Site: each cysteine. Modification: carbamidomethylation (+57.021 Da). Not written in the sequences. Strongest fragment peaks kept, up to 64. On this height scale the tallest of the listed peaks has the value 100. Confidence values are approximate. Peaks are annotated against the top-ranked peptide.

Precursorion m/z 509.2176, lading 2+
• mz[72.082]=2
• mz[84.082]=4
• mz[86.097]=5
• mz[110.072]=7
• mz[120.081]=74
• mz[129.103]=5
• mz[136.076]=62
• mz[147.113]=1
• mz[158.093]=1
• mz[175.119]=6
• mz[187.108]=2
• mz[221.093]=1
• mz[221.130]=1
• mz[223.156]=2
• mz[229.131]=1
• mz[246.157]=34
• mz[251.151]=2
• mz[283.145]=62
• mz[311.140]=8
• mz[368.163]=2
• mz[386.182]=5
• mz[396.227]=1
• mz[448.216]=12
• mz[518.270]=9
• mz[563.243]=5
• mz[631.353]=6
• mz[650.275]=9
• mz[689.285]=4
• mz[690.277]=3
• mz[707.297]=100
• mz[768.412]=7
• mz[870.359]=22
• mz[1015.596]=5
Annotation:
120.081: Imm-F
136.076: Imm-Y
158.093: y(1)-NH3
175.119: y(1)
221.093: int(YG)
229.131: y(2)-NH3
246.157: y(2)
283.145: a(2)
311.140: b(2)
368.163: b(3)
448.216: y(4)
563.243: y(5)
650.275: y(6)
689.285: y(7)-H2O
690.277: y(7)-NH3
707.297: y(7)
870.359: y(8)
Assignment: FYGSDSDAR - near certain
Chemical formula: C43H60N12O17
Calculated mass: 1016.4199 Da
Explained intensity: 86%
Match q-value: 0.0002
Neutral mass: 1016.421 Da

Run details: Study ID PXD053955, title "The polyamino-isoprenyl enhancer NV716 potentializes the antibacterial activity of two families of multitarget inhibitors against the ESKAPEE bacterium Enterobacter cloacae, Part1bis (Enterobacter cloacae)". Sample source (organism): Enterobacter cloacae. The sample: strain: ATCC 23355; material: cell lysate; extract: streptavidin enrichment of click-labelled proteins. Protein digestion was performed with trypsin. The mass spectrometer used for acquisition was Q Exactive Plus. These are deconvoluted peaks, so an ion of higher charge, the precursor included, can appear at its 1+ m/z.